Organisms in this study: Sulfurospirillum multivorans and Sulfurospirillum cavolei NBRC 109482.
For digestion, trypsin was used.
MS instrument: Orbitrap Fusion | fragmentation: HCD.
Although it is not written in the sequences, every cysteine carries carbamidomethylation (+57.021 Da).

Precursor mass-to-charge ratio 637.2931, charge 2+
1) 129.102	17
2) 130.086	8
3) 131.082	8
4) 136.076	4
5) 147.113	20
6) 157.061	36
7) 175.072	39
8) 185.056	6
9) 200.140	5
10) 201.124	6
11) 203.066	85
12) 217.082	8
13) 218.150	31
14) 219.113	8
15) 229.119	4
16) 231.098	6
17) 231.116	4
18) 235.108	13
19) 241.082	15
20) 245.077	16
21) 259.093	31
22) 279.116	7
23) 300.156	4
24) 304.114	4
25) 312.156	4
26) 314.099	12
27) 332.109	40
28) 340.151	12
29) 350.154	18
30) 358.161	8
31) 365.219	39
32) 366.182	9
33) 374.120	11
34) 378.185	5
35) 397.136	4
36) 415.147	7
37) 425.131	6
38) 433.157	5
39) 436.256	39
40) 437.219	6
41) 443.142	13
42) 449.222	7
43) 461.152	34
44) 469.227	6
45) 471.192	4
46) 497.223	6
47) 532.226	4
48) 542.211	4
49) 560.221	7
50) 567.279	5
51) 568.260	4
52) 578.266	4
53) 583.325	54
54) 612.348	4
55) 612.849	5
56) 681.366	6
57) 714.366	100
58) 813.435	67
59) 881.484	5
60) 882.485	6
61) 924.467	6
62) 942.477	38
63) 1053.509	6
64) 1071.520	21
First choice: SDEEVMFAFAK, probability 99%
Chemical formula: C57H84N12O19S | Calculated mass: 1272.5696 Da | From protein: Formate dehydrogenase, catalytic subunit alpha FdhA (fdhA3, A0AA86AQU3) | Protein positions: 546-556 | Species: Sulfurospirillum multivorans | Residues the ladder does not order: S1-D2
Ion assignments: 129.102 = y1-H2O, 130.086 = y1-NH3, 147.113 = y1, 175.072 = a2, 185.056 = b2-H2O, 200.140 = y2-H2O, 201.124 = y2-NH3, 203.066 = b2, 217.082 = internal DE-CO, 218.150 = y2, 219.113 = internal FA, 229.119 = internal EV, 231.098 = internal EE-CO, 231.116 = internal VM, 241.082 = internal EE-H2O, 245.077 = internal DE, 259.093 = internal EE, 279.116 = internal MF, 304.114 = a3, 314.099 = b3-H2O, 332.109 = b3, 340.151 = internal EEV-H2O, 350.154 = internal MFA, 358.161 = internal EEV, 365.219 = y3, 366.182 = internal FAF, 374.120 = internal DEE, 378.185 = internal VMF, 433.157 = a4, 436.256 = y4, 437.219 = internal FAFA, 443.142 = b4-H2O, 449.222 = internal VMFA, 461.152 = b4, 497.223 = internal MFAF, 532.226 = a5, 542.211 = b5-H2O, 560.221 = b5, 583.325 = y5, 714.366 = y6, 813.435 = y7, 924.467 = y8-H2O, 942.477 = y8, 1053.509 = y9-H2O, 1071.520 = y9